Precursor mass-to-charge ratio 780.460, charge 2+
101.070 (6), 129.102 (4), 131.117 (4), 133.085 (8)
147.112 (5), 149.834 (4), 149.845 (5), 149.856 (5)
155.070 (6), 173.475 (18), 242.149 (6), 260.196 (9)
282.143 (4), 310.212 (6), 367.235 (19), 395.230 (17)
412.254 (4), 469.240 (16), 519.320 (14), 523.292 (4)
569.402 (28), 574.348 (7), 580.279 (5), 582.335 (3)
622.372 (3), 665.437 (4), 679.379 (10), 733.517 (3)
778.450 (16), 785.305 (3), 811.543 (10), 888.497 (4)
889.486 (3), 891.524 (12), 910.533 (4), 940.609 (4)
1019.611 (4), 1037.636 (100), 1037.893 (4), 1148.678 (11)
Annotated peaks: y1 at 147.112, y2 at 260.196, y5 at 569.402, y6 at 811.543, y8 at 1037.636, y8++ at 519.320, b3 at 282.143, b4 at 395.230, b5 at 523.292, y1-H2O at 129.102, y8-H2O at 1019.611, y9-NH3 at 1148.678, y9-H2O++ at 574.348, a4 at 367.235, internal LQ at 242.149, internal PIV at 310.212, internal GLLQ at 412.254, internal PEK(gg) at 469.240, internal PEK(gg)PI at 679.379, internal PEK(gg)PIV at 778.450, imm. Q at 101.070
Possible identities:
1) (pyro)-QGLLQPEK(gg)PIVLK - 0.50
2) (pyro)-QGILQPEK(gg)PIVLK - 0.50

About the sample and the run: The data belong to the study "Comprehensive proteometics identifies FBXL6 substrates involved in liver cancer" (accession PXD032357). Organism: Mus musculus. Cleaved with trypsin. Run on Orbitrap Fusion, fragmented with HCD.